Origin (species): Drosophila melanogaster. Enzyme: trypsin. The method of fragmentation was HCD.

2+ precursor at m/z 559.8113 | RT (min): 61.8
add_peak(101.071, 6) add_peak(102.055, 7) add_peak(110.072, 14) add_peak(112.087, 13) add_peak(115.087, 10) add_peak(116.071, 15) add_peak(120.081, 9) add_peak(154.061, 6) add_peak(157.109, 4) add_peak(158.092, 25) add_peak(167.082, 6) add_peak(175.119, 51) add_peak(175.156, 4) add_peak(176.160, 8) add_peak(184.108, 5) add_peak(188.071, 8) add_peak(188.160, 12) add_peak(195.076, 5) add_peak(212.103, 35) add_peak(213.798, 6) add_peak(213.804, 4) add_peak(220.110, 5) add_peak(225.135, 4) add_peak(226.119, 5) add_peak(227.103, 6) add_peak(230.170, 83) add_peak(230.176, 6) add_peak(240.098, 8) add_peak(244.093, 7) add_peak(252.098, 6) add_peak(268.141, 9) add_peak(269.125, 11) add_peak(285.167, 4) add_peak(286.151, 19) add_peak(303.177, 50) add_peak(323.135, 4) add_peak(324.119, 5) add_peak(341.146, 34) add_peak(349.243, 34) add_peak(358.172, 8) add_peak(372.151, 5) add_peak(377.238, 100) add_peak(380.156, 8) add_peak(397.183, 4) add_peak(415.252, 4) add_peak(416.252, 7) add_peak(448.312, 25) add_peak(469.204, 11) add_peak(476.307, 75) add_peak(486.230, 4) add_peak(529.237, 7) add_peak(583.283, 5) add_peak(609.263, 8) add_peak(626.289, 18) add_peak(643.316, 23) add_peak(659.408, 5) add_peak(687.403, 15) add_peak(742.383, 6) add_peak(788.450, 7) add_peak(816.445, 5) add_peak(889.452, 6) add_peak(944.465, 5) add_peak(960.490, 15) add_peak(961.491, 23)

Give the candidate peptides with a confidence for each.
* [TMT6plex]-FVPNEQR (0.99)

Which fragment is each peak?
y1+ at 175.12; y2+ at 303.18; y5+ at 643.32; y6+ at 742.38; b1+ at 377.24; b2+ at 476.31; b4+ at 687.40; b5+ at 816.45; y1-H2O+ at 157.11; y1-NH3+ at 158.09; y2-H2O+ at 285.17; y2-NH3+ at 286.15; y4-NH3+ at 529.24; y5-NH3+ at 626.29; a1+ at 349.24; a2+ at 448.31; a4+ at 659.41; a5+ at 788.45; PN-CO internal at 184.11; PN internal at 212.10; NE internal at 244.09; PNE-H2O internal at 323.14; PNE internal at 341.15; NEQ internal at 372.15; PNEQ internal at 469.20; Q immonium at 101.07; E immonium at 102.06; R-NH3 immonium at 112.09; F immonium at 120.08; tag ion at 230.17

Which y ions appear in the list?
y1, y2, y5 and y6.

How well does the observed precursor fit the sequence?
Expected m/z 559.8114; deviation -0.2 ppm.

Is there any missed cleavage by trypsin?
Count: 0.

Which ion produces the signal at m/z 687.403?
You are looking at b4+ at m/z 687.403, which corresponds to the first 4 residues (FVPN), charge 1+.